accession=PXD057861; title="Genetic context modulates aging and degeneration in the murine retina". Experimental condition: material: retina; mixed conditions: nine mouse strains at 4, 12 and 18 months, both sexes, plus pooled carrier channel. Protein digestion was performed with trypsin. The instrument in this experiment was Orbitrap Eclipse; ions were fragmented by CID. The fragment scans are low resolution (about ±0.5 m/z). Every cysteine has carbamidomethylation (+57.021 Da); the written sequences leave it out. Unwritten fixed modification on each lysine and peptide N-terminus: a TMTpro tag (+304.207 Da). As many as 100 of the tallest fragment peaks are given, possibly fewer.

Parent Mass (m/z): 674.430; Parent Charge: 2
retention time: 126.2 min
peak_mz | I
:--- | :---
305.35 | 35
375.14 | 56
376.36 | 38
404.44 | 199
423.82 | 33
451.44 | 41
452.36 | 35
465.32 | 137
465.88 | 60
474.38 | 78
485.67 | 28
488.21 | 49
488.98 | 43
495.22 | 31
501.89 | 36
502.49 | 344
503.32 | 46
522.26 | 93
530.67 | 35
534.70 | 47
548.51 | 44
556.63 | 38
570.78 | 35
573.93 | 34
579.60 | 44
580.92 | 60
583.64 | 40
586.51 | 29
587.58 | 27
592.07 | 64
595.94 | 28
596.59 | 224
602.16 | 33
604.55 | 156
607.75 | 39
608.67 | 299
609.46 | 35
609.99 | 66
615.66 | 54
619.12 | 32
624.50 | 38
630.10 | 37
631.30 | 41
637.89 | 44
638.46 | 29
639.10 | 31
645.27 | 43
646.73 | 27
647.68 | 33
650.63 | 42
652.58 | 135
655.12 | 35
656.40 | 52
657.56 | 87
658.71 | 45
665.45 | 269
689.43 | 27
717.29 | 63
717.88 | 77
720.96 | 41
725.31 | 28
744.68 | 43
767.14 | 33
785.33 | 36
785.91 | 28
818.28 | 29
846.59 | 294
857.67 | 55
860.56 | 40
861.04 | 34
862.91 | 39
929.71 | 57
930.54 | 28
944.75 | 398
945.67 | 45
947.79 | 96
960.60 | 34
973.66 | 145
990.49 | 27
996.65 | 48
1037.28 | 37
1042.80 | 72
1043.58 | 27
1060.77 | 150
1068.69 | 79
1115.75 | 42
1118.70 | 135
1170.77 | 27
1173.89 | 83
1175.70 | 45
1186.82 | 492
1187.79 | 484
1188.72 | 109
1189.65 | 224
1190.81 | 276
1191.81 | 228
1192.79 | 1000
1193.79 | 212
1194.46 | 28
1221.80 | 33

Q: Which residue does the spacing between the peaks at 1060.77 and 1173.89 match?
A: Difference 113.12, in line with leucine or isoleucine (L/I) (residue mass 113.08).

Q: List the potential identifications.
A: VSLLETLLR (confidence 99%)

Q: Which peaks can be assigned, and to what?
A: {"b1": 404.44, "y4": 502.49, "y4 13C": 503.32, "b3-H2O": 586.51, "b3": 604.55, "parent-H2O^2+": 665.45, "y6": 744.68, "b5": 846.59, "y7": 857.67, "b6-H2O": 929.71, "b6-H2O 13C": 930.54, "y8": 944.75, "y8 13C": 945.67, "b6": 947.79, "b7-H2O": 1042.80, "b7": 1060.77, "b8": 1173.89}

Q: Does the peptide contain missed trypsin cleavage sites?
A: Count: 0.

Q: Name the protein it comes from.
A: Centrosome-associated protein CEP250 (Cep250, Q60952), residues 929 to 937.

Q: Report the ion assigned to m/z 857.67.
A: m/z 857.67 represents y7, namely the last 7 residues (LLETLLR), charge 1+.

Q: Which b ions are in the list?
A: b1, b3, b5, b6, b7 and b8.